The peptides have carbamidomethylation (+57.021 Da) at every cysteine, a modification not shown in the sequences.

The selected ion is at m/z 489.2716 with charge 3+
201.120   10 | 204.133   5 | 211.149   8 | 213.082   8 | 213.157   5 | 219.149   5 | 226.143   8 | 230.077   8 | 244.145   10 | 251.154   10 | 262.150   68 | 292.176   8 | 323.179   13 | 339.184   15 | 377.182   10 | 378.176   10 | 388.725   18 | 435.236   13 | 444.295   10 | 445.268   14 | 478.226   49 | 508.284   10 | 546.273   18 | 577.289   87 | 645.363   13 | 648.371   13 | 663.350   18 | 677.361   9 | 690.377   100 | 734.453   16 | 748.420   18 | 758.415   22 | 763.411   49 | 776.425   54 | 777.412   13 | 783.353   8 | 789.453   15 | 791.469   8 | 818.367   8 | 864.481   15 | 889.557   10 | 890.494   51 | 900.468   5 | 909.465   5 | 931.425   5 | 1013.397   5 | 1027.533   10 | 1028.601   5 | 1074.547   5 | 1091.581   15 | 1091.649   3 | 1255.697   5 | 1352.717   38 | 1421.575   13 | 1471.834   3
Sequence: LPDLHTVIVTDSR
Confidence: firm
PTMs: none | Chemical formula: C64H108N18O21 | Monoisotopic mass: 1464.7936 Da | Backbone bonds with an ion: 9 of 12 | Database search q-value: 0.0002 | Precursor neutral mass: 1464.793 Da | Residues the ladder does not order: P2-L4, S12-R13
Peaks accounted for: 262.15 [y2], 339.18 [b6²⁺], 377.18 [y3], 388.73 [b7²⁺], 445.27 [b8²⁺], 478.23 [y4], 577.29 [y5], 663.35 [internal PDLHTV], 677.36 [b6], 690.38 [y6], 758.42 [b7-H2O], 776.43 [b7], 789.45 [y7], 890.49 [y8], 1027.53 [y9], 1352.72 [y12]

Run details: The sample is from Oncorhynchus mykiss. Sample details: material: posterior intestinal mucosa; treatment: Yersinia ruckeri biotype 2 (A7959-11) bath exposure; time: 3 days post exposure; extract: FASP tryptic digest. Digestion enzyme: trypsin. Mass spectrometer used: TripleTOF 5600.